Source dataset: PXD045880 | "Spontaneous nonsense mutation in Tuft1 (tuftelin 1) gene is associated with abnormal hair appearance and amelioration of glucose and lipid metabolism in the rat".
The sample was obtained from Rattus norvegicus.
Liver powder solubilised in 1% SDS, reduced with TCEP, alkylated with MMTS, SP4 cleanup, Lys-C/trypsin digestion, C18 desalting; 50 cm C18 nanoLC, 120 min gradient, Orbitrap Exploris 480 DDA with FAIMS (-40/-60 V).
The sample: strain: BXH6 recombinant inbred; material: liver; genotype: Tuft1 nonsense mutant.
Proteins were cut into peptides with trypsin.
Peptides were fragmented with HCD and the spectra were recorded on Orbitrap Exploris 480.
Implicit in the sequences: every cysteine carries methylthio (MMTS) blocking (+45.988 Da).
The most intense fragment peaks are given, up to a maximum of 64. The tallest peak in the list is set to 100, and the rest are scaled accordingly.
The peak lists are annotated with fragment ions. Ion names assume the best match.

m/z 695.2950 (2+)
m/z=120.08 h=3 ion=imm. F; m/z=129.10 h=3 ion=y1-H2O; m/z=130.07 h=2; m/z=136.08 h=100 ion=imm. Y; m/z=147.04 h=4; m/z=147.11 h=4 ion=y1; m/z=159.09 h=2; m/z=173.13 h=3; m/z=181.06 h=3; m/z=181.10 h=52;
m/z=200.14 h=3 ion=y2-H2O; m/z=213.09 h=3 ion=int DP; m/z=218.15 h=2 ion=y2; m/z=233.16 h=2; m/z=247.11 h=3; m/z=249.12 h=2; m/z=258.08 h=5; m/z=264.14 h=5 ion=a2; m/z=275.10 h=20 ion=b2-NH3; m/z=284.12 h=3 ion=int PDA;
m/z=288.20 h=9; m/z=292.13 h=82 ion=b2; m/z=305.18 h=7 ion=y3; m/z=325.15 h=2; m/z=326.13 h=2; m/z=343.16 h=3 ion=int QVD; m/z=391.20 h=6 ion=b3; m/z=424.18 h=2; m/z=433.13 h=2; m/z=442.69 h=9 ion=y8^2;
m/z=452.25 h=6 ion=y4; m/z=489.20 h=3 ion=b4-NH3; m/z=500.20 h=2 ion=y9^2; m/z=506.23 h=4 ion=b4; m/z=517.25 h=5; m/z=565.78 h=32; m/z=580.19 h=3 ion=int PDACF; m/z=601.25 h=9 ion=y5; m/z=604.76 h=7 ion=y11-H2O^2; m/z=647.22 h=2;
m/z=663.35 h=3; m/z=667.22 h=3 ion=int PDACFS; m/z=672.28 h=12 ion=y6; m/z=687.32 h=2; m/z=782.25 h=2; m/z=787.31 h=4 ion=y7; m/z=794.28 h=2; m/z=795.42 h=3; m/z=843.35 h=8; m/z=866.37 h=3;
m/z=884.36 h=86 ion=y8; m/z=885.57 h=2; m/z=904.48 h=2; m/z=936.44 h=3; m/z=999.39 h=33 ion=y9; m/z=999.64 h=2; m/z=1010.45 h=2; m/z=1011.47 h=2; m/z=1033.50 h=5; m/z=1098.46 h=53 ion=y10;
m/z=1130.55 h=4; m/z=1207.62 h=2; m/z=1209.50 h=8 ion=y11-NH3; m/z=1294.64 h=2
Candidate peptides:
#1 YQVDPDACFSAK	0.99
Molecular formula: C60H88N14O20S2 | Monoisotopic mass: 1388.5741 Da | Precursor error: +1.0 ppm | Backbone bonds with an ion: 10 of 11 | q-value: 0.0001 | From protein: Non-selective voltage-gated ion channel VDAC1 (Vdac1, Q9Z2L0) | Protein's organism: Rattus norvegicus | Residues whose order the peaks leave open: Y1-Q2